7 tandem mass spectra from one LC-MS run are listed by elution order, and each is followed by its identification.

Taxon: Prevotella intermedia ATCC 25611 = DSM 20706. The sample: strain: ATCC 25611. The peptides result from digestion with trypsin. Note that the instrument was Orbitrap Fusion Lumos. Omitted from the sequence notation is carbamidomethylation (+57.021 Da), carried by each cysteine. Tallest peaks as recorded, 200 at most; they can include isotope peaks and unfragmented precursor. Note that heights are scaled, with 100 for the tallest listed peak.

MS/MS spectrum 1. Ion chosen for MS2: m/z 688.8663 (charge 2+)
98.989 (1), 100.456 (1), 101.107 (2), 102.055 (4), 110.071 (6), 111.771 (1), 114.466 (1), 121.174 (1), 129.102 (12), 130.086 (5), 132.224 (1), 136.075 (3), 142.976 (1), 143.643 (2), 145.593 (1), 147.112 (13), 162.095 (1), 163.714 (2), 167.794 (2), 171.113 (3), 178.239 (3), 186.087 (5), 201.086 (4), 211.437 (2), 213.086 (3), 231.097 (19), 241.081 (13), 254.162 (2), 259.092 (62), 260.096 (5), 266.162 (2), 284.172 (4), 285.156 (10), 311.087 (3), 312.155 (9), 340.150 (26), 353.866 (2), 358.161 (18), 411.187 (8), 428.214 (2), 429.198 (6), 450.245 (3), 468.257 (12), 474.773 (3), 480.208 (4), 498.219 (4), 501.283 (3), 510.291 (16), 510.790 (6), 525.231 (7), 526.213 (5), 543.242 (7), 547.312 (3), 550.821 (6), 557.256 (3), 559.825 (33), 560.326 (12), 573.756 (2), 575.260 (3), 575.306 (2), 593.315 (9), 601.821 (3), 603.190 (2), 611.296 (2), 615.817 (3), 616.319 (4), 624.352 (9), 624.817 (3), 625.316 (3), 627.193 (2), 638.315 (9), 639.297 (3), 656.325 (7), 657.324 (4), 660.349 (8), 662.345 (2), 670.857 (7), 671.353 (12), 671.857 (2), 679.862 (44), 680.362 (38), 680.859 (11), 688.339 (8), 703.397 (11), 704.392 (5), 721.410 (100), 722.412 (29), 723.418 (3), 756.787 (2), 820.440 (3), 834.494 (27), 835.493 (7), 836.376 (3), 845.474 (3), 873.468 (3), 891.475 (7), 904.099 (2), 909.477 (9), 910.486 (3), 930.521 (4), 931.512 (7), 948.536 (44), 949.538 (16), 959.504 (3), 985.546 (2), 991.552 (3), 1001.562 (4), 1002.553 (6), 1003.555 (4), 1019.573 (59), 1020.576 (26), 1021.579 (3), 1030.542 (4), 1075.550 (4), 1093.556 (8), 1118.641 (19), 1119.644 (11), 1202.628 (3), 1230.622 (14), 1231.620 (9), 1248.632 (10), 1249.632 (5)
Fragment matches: y(1) +K at 147.112; y(2) +H at 284.172; y(4) +PS at 468.257; y(5) +R at 624.352; y(6) +P at 721.410; y(7) +L at 834.494; y(8) +N at 948.536; y(8)++ at 474.773; y(9) +A at 1019.573; y(9)++ at 510.291; y(10) +V at 1118.641; y(10)++ at 559.825; b(2) +EE at 259.092; b(3) +V at 358.161; b(4) +A at 429.198; b(5) +N at 543.242; b(6) +L at 656.325; b(8) +PR at 909.477; b(10) +PS at 1093.556; b(11) +H at 1230.622; b(11)++ at 615.817; y(1)-H2O at 129.102; y(1)-NH3 at 130.086; y(2)-H2O at 266.162; y(4)-H2O at 450.245; y(6)-H2O at 703.397; y(8)-H2O at 930.521; y(8)-NH3 at 931.512; y(9)-H2O at 1001.562; y(9)-NH3 at 1002.553; y(9)-H2O++ at 501.283; y(10)-H2O++ at 550.821; b(2)-H2O at 241.081; b(3)-H2O at 340.150; b(4)-H2O at 411.187; b(5)-H2O at 525.231; b(5)-NH3 at 526.213; b(6)-H2O at 638.315; b(6)-NH3 at 639.297; b(8)-H2O at 891.475; b(10)-H2O at 1075.550; a(1) at 102.055; a(2) at 231.097; a(11) at 1202.628; prec-H2O++ at 679.862; internal-VA at 171.113; internal-AN at 186.087; internal-PR at 254.162; internal-VAN at 285.156; internal-PRPSH at 575.306; Imm-K at 101.107; Imm-H at 110.071; b(2) M+1 at 260.096; y(9)++ M+1 at 510.790; y(10)++ M+1 at 560.326; b(11)++ M+1 at 616.319; b(6) M+1 at 657.324; prec-H2O++ M+1 at 680.362; prec-H2O++ M+2 at 680.859; y(6) M+1 at 722.412; y(6) M+2 at 723.418; y(7) M+1 at 835.493; b(8) M+1 at 910.486; y(8) M+1 at 949.538; y(9)-NH3 M+1 at 1003.555; y(9) M+1 at 1020.576; y(9) M+2 at 1021.579; y(10) M+1 at 1119.644; b(11) M+1 at 1231.620
ID: EEVANLPRPSHK
Certainty: confident

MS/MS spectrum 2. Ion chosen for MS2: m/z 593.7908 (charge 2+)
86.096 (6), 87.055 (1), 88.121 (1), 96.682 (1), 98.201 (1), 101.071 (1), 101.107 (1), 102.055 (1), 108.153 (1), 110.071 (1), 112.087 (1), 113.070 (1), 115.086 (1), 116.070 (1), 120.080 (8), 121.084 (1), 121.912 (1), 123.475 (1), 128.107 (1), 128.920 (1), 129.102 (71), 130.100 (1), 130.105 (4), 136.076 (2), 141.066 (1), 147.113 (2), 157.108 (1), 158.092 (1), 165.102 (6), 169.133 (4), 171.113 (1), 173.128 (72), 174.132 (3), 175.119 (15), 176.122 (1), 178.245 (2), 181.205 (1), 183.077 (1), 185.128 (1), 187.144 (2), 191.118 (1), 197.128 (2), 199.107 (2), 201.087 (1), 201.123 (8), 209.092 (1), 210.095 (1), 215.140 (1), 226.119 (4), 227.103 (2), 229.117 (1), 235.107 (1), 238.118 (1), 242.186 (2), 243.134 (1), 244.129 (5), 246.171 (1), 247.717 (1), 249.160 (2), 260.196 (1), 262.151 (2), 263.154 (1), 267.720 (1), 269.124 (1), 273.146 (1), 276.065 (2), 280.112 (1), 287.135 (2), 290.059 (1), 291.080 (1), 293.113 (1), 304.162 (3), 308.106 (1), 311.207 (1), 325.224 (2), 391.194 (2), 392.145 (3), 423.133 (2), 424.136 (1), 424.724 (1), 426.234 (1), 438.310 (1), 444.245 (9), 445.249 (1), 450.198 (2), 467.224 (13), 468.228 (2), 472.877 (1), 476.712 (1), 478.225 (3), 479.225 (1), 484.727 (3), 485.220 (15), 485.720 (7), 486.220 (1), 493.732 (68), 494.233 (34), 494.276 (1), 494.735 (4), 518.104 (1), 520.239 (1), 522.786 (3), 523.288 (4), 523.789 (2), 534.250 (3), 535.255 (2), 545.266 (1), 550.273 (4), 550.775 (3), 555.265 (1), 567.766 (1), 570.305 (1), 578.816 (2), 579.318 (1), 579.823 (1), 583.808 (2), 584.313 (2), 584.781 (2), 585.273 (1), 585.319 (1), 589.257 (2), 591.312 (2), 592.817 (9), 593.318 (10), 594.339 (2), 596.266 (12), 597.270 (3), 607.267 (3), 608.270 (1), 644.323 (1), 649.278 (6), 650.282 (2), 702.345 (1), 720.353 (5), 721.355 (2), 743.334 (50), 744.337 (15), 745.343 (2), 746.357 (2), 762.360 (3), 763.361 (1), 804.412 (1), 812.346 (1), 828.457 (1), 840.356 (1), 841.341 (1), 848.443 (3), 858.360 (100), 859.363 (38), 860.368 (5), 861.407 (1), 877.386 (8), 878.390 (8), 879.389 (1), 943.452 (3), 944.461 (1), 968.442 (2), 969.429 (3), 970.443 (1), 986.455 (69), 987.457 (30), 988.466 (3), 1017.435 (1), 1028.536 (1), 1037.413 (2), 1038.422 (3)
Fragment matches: y(1) +R at 175.119; y(2) +E at 304.162; y(3) +Y at 467.224; y(4) +E at 596.266; y(5) +F at 743.334; y(6) +D at 858.360; y(7) +K at 986.455; y(7)++ at 493.732; y(8)++ +I at 550.273; b(2) +SI at 201.123; b(4) +KD at 444.245; b(5) +F at 591.312; b(6) +E at 720.353; y(1)-H2O at 157.108; y(1)-NH3 at 158.092; y(2)-NH3 at 287.135; y(3)-NH3 at 450.198; y(6)-H2O at 840.356; y(6)-NH3 at 841.341; y(7)-H2O at 968.442; y(7)-NH3 at 969.429; y(7)-H2O++ at 484.727; y(7)-NH3++ at 485.220; b(3)-H2O at 311.207; b(4)-H2O at 426.234; b(6)-H2O at 702.345; a(2) at 173.128; prec-H2O++ at 584.781; prec-NH3++ at 585.273; internal-IK at 242.186; internal-KD at 244.129; internal-EY at 293.113; internal-KDF at 391.194; internal-DFE at 392.145; internal-KDFE at 520.239; Imm-L/I at 86.096; Imm-K at 101.107; Imm-E at 102.055; Imm-R-NH3 at 112.087; Imm-F at 120.080; Imm-Y at 136.076; Imm-F M+1 at 121.084; a(2) M+1 at 174.132; y(1) M+1 at 176.122; b(4) M+1 at 445.249; y(3) M+1 at 468.228; y(7)-NH3++ M+1 at 485.720; y(7)-NH3++ M+2 at 486.220; y(7)++ M+1 at 494.233; y(7)++ M+2 at 494.735; y(8)++ M+1 at 550.775; y(4) M+1 at 597.270; b(6) M+1 at 721.355; y(5) M+1 at 744.337; y(5) M+2 at 745.343; y(6) M+1 at 859.363; y(6) M+2 at 860.368; y(7) M+1 at 987.457; y(7) M+2 at 988.466
ID: SIKDFEYER
Certainty: confident
Species: Prevotella intermedia
Probable second peptide in the scan: FCDIDTEER, 2+, precursor 592.75. Ions: b(2) at 308.106; b(3) at 423.133; y(4) at 534.250; y(5) at 649.278; y(6) at 762.360; y(7) at 877.386; y(8) at 1037.413

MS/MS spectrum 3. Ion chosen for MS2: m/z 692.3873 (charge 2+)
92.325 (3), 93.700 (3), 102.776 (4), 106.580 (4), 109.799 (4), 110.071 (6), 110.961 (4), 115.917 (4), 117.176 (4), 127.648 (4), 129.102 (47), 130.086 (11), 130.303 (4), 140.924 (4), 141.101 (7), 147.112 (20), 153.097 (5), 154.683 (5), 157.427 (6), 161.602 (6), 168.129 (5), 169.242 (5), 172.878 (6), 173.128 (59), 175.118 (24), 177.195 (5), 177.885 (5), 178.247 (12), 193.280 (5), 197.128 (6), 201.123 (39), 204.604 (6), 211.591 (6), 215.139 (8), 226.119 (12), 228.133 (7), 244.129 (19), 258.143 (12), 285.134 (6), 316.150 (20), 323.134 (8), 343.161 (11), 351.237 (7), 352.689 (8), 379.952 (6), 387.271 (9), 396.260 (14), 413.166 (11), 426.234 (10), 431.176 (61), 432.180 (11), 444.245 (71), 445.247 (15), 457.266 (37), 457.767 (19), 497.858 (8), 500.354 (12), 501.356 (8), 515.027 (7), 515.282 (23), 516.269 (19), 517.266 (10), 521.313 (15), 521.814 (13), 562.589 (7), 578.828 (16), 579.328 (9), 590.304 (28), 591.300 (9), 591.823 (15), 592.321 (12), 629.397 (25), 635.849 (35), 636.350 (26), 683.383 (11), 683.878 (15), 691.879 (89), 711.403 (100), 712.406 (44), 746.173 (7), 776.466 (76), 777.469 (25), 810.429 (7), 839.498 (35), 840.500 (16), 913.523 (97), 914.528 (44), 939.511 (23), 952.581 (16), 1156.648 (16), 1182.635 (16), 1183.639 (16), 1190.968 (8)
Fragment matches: y(1) +R at 175.118; y(3) +IV at 387.271; y(4) +I at 500.354; y(5) +E at 629.397; y(6) +F at 776.466; y(7) +H at 913.523; y(7)++ at 457.266; y(8)++ +K at 521.313; y(9) +D at 1156.648; y(9)++ at 578.828; y(10)++ +N at 635.849; b(2) +IN at 228.133; b(3) +D at 343.161; b(5)-H2O at 590.304; prec-H2O++ at 683.383; prec-NH3++ at 683.878; Imm-H at 110.071; y(7)++ M+1 at 457.767; y(4) M+1 at 501.356; y(8)++ M+1 at 521.814; y(9)++ M+1 at 579.328; y(10)++ M+1 at 636.350; y(6) M+1 at 777.469; y(7) M+1 at 914.528
ID: INDKHFEIIVR
Certainty: confident
Species: Prevotella intermedia
Probable second peptide in the scan: SLDDIKPVAPAEK, 2+, precursor 691.88. Ions: y(1) at 147.112; b(2) at 201.123; b(3) at 316.150; b(4) at 431.176; y(4) at 444.245; y(5) at 515.282; y(7) at 711.403; y(8) at 839.498; b(9) at 939.511; y(9) at 952.581; y(11) at 1182.635

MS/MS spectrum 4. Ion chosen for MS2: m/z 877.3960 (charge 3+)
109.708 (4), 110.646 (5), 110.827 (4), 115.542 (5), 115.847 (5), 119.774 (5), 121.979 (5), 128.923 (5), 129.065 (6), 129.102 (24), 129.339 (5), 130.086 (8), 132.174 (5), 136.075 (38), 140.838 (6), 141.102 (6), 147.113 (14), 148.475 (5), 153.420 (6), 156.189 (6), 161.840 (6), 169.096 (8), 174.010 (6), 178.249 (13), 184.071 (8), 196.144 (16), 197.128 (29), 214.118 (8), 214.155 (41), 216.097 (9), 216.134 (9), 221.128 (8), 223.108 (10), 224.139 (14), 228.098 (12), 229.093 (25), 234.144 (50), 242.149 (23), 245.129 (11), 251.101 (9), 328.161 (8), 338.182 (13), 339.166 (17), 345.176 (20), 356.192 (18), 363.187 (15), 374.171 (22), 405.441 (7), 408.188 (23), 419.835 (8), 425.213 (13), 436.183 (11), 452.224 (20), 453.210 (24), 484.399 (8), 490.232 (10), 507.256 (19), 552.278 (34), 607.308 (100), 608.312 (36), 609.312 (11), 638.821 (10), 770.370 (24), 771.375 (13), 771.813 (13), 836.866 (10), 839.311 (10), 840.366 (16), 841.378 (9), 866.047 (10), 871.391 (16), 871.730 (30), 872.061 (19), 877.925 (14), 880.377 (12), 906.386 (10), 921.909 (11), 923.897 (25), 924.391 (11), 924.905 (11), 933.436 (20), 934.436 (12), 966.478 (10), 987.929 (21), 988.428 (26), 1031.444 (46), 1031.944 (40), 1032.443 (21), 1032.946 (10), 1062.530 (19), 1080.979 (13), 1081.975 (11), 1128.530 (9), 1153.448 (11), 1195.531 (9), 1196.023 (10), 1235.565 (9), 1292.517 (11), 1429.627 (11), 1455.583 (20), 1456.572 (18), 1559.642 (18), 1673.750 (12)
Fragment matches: y(1) +K at 147.113; y(2) +S at 234.144; y(3) +E at 363.187; y(5) +PF at 607.308; y(6) +Y at 770.370; y(7) +Y at 933.436; b(3) +[Gln->pyro-Glu]-QLN at 339.166; b(4) +N at 453.210; b(5) +V at 552.278; y(1)-H2O at 129.102; y(1)-NH3 at 130.086; y(2)-H2O at 216.134; y(3)-H2O at 345.176; y(12)-NH3 at 1559.642; y(13)-NH3++ at 836.866; y(14)-NH3++ at 880.377; y(15)-NH3++ at 923.897; y(17)-NH3++ at 987.929; y(18)-NH3++ at 1031.444; y(19)-NH3++ at 1080.979; b(4)-NH3 at 436.183; b(16)-H2O++ at 840.366; b(17)-H2O++ at 921.909; a(2) at 197.128; a(4) at 425.213; prec-H2O+++ at 871.391; prec-NH3+++ at 871.730; internal-GA at 129.065; internal-NV at 214.118; internal-SGA at 216.097; internal-NN at 229.093; internal-PF at 245.129; internal-NNV at 328.161; internal-PFE at 374.171; Imm-Y at 136.075; y(5) M+1 at 608.312; y(5) M+2 at 609.312; y(6) M+1 at 771.375; prec-NH3+++ M+1 at 872.061; y(15)-NH3++ M+1 at 924.391; y(7) M+1 at 934.436; y(17)-NH3++ M+1 at 988.428; y(18)-NH3++ M+1 at 1031.944; y(18)-NH3++ M+2 at 1032.443; y(18)-NH3++ M+3 at 1032.946
ID: [Gln->pyro-Glu]-QLNNVSGASSLNDNHYYYPFESK
Certainty: probable

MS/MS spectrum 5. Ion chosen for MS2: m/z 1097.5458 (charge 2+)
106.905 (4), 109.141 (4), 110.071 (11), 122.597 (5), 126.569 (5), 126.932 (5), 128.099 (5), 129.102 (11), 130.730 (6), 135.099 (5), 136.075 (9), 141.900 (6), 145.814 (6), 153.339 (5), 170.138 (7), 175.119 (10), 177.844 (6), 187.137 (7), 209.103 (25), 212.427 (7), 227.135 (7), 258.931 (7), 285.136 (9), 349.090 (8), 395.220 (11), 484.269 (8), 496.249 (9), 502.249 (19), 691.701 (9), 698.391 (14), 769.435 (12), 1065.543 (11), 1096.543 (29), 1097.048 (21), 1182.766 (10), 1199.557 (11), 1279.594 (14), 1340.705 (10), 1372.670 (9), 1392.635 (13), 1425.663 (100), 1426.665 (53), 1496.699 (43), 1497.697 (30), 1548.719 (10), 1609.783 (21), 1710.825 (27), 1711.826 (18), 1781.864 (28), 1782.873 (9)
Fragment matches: y(1) +R at 175.119; y(4) +TYG at 496.249; y(10) at 1199.557; y(12) +PE at 1425.663; y(13) +A at 1496.699; y(14) +L at 1609.783; y(15) +T at 1710.825; y(16) +A at 1781.864; b(4) at 484.269; b(6) +TL at 698.391; b(7) +A at 769.435; b(3)-H2O at 395.220; internal-HA at 209.103; internal-FH at 285.136; Imm-H at 110.071; Imm-Y at 136.075; y(12) M+1 at 1426.665; y(13) M+1 at 1497.697; y(15) M+1 at 1711.826; y(16) M+1 at 1782.873
ID: KFHATLAPEFANELETYGR
Certainty: probable
Species: Prevotella intermedia

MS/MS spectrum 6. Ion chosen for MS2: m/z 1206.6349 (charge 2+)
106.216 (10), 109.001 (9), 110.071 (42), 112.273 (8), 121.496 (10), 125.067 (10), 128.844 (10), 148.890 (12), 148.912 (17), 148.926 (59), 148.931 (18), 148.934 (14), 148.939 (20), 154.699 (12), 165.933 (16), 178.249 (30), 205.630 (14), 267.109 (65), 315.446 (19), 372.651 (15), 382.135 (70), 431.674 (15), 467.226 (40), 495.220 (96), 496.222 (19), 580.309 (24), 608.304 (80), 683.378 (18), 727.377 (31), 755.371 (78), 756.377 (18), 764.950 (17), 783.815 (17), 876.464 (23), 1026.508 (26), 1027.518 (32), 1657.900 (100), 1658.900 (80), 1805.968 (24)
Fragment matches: y(8) at 876.464; y(15) at 1657.900; b(2) +HE at 267.109; b(3) +D at 382.135; b(4) +I at 495.220; b(5) +I at 608.304; b(6) +F at 755.371; a(4) at 467.226; a(5) at 580.309; a(6) at 727.377; internal-PPFIEV at 683.378; Imm-H at 110.071; b(4) M+1 at 496.222; b(6) M+1 at 756.377; y(15) M+1 at 1658.900
ID: HEDIIFPPFIEVVEDITGITK
Certainty: probable

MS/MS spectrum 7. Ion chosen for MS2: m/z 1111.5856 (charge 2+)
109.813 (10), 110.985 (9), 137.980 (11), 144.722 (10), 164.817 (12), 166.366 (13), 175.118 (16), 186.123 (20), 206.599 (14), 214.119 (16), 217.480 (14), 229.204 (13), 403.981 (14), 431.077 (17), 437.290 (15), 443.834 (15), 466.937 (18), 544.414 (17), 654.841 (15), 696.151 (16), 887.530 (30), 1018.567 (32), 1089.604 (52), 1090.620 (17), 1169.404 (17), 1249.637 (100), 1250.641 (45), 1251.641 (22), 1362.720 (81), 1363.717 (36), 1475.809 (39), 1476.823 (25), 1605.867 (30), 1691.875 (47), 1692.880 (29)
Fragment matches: y(1) +R at 175.118; y(8) at 887.530; y(9) +M at 1018.567; y(10) +A at 1089.604; y(11) +C at 1249.637; y(12) +L at 1362.720; y(13) +L at 1475.809; y(15) +SE at 1691.875; b(2) +NV at 214.119; a(2) at 186.123; y(11) M+1 at 1250.641; y(11) M+2 at 1251.641; y(12) M+1 at 1363.717; y(13) M+1 at 1476.823; y(15) M+1 at 1692.880
ID: NVFGLSELLCAMQTSLIAVR
Certainty: probable